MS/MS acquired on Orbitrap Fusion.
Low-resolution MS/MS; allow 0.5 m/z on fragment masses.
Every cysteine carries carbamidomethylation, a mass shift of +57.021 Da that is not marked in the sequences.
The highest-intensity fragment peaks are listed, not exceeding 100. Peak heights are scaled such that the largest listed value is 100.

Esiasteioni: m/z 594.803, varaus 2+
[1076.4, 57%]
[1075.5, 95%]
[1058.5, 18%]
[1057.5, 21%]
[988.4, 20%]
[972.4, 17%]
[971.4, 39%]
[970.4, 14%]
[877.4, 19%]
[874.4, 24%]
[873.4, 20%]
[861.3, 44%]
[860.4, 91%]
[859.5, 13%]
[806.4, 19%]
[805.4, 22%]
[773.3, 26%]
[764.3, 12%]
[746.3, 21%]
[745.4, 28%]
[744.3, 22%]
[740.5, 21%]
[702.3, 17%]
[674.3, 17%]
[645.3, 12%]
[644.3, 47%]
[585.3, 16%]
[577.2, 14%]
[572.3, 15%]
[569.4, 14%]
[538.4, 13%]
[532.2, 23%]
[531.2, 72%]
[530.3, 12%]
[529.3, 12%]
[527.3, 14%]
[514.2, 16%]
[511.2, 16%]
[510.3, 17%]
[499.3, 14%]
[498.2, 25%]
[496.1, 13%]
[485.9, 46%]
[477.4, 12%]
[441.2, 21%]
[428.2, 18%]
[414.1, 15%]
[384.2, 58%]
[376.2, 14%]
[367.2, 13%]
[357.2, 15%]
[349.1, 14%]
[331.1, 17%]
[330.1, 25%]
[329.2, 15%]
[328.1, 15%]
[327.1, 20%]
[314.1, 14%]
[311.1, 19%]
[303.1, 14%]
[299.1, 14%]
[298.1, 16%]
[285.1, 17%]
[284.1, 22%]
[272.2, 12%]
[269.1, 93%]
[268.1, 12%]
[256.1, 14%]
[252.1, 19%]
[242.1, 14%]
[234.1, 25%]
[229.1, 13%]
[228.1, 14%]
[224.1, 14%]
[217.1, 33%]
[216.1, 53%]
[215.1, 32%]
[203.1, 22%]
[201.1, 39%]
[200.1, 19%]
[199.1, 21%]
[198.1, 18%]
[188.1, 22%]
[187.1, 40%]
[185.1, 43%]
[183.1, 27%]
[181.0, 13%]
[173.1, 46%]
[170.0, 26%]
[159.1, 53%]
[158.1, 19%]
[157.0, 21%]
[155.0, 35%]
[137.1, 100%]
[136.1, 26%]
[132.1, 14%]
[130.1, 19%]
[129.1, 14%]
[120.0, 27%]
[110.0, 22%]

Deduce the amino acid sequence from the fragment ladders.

The precursor appears at m/z 594.803 with charge 2+; its neutral mass is 1187.591 Da.

y-ion series, C-terminus onward, starting at 19.018 (water plus a proton):
y? 155.0: +136.0 = residues left unassigned
y? 269.1: +114.1 = N
y? 384.2: +115.1 = D
y? 531.2: +147.0 = F
y? 644.3: +113.1 = L/I
y? 773.3: +129.0 = E
y? 860.4: +87.1 = S
y? 988.4: +128.0 = K/Q
y? 1075.5: +87.1 = S
Beyond the last y ion, up to the whole peptide (MH+): 113.1 = L/I

We read the b series from the N-terminus, starting from a proton (1.007):
b2 201.1: +200.1 = a gap that may be A + E, or L/I + S, or T + V (this step gives no order)
b3 329.2: +128.1 = K/Q
b? 805.4: +476.2 = residues left unassigned
From: last b ion; to: whole peptide (MH+ - H2O); difference: 365.2 = residues left unassigned

These steps get as far as LS(K/Q)SELFDN(136.0 Da), leaving the gaps open. Leu and Ile weigh the same, so both are written L.

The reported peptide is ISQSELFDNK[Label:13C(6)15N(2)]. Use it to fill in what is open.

K[Label:13C(6)15N(2)] weighs 136.109, for the gap of 136.0.
Calculated mass 1187.591 Da; observed 1187.591 Da.

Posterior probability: 99%
Fragment ions: 120.0 [imm F], 137.1 [y1-H2O], 155.0 [y1], 173.1 [a2], 183.1 [b2-H2O], 201.1 [b2], 252.1 [y2-NH3], 269.1 [y2], 311.1 [b3-H2O], 329.2 [b3], 384.2 [y3], 514.2 [y4-NH3], 531.2 [y4], 532.2 [y4 M+1], 538.4 [y9²⁺], 644.3 [y5], 645.3 [y5 M+1], 773.3 [y6], 805.4 [b7], 860.4 [y7], 861.3 [y7 M+1], 988.4 [y8], 1057.5 [y9-H2O], 1075.5 [y9], 1076.4 [y9 M+1]